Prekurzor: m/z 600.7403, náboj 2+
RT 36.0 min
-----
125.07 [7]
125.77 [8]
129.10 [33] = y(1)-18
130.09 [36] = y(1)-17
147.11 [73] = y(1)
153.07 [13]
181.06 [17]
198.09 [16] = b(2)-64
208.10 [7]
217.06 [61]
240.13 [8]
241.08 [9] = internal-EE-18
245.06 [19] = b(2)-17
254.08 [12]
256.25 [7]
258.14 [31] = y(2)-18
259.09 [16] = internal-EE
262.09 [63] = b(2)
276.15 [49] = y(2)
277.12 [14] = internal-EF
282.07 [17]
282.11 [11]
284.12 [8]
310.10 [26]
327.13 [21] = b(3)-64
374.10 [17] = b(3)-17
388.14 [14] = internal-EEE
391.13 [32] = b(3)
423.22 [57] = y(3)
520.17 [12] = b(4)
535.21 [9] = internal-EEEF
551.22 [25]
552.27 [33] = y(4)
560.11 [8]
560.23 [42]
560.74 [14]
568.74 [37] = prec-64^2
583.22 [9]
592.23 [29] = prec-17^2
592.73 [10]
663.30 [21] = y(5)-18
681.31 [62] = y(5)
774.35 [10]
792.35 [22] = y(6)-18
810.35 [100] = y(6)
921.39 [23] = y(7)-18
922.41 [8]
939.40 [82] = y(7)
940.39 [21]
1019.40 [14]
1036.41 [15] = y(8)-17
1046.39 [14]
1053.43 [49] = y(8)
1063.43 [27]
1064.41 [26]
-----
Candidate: M[Oxidation]NEEEEFEK
Assignment confidence: high
PTMs: oxidation on M1
Error: +0.7 ppm
Matched intensity: 70%
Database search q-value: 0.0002
Taxon: Ramazzottius varieornatus
Order not shown by the fragments: none

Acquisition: The study covers Ramazzottius varieornatus and Hypsibius exemplaris. Proteins were subjected to digestion with trypsin. Fragmentation: HCD; instrument: Orbitrap Exploris 480.